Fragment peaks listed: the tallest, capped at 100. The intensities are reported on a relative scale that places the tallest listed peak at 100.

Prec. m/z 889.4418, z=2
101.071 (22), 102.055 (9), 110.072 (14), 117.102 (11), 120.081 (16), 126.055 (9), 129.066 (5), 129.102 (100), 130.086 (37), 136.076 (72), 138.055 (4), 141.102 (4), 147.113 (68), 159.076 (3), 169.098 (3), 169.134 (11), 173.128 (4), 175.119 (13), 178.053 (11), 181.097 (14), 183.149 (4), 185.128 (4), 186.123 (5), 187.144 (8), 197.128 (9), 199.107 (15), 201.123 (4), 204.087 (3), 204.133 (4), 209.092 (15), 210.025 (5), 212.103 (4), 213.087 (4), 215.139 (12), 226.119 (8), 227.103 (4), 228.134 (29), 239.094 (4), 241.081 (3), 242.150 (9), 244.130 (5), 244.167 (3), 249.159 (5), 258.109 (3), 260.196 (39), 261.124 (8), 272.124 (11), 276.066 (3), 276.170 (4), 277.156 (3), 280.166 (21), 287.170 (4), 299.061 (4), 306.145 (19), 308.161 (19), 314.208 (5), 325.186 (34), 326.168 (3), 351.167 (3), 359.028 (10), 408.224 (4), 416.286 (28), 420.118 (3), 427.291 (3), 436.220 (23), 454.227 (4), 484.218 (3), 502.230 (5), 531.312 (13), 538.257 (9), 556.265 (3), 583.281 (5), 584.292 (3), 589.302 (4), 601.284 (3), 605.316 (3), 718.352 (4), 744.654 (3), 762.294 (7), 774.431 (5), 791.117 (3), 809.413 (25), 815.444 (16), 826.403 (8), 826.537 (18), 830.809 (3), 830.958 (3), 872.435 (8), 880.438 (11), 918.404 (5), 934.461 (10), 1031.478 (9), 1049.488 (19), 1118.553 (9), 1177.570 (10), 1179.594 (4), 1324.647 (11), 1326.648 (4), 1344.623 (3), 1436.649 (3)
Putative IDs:
1) EPVQFKDC[+57.0215]GSVDGVIK	99%
Modified residues: carbamidomethylation on C8 | Calculated monoisotopic mass: 1776.8716 Da | Protein: NPC intracellular cholesterol transporter 2 (NPC2, P61916) | Protein's organism: Homo sapiens
Ions assigned: {"Imm-Q": 101.071, "a1": 102.055, "Imm-F": 120.081, "y1-H2O": 129.102, "y1-NH3": 130.086, "y1": 147.113, "a2": 199.107, "b2-H2O": 209.092, "int GSV-H2O": 226.119, "b2": 227.103, "int GSV": 244.130, "y2": 260.196, "int VDG": 272.124, "b3-H2O": 308.161, "int PVQ": 325.186, "b3": 326.168, "y4": 416.286, "int DC[+57.0215]GS": 420.118, "b4-H2O": 436.220, "b4": 454.227, "y5": 531.312, "b5-H2O": 583.281, "y11²⁺": 589.302, "b5": 601.284, "y13-NH3²⁺": 718.352, "y8": 774.431, "b7-H2O": 826.403, "parent-H2O²⁺": 880.438, "y9": 934.461, "y10-H2O": 1031.478, "y10": 1049.488, "y11": 1177.570, "y12": 1324.647}

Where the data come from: The sample under study is from Homo sapiens. Recorded for this sample: material: peripheral blood mononuclear cells; treatment: inflammatory stimulation; extract: cytoplasmic protein fraction; method: Q Exactive, shotgun LC-MS/MS. Acquired with HCD fragmentation.